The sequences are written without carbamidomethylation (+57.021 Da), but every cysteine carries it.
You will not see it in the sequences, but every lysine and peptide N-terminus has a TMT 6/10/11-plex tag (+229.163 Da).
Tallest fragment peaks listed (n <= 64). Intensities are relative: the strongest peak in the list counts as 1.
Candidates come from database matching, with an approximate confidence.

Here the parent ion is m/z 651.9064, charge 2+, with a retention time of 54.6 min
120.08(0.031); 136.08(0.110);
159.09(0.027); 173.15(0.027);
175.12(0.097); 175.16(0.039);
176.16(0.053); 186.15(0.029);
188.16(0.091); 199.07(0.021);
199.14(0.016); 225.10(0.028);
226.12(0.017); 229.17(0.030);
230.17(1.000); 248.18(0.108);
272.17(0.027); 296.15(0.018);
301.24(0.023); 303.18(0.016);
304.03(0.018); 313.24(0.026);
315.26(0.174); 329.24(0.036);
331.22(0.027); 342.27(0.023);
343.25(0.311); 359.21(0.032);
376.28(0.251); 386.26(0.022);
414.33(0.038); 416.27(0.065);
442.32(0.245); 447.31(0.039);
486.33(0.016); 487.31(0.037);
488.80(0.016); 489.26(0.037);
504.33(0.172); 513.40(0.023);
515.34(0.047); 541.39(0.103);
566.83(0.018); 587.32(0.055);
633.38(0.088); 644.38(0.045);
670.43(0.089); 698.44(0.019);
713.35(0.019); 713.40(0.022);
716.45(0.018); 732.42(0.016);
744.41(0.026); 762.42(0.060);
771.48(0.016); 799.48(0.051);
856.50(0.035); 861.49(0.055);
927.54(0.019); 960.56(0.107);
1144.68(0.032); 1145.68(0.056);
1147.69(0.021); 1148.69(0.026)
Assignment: IVVEEGAK
Probability: 0.99
PTMs: only the fixed ones
Calculated mass: 1301.7960 Da
Error: +1.7 ppm
Explained intensity: 67%
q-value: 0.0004
Protein: Pyruvate dehydrogenase protein X component, mitochondrial (Pdhx, Q8BKZ9)
Observed mass: 1301.798 Da
Ions assigned: 199.14: internal-VV, 230.17: whole tag, 315.26: a1, 343.25: b1, 376.28: y1, 414.33: a2, 442.32: b2, 447.31: y2, 486.33: y3-H2O, 487.31: y3-NH3, 504.33: y3, 513.40: a3, 541.39: b3, 633.38: y4, 670.43: b4, 744.41: y5-H2O, 762.42: y5, 771.48: a5, 799.48: b5, 856.50: b6, 861.49: y6, 927.54: b7, 960.56: y7
Likely also present: VSVESEESYSHWQR, 3+, precursor 651.32. Ions: 175.12: y1, 303.18: y2, 416.27: b2, 489.26: y3, 515.34: b3, 644.38: b4, 713.35: y5

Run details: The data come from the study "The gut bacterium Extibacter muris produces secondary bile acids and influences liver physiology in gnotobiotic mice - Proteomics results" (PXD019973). Organism of origin: Mus musculus. Digestion of the proteins employed trypsin. The instrument used was Q Exactive HF.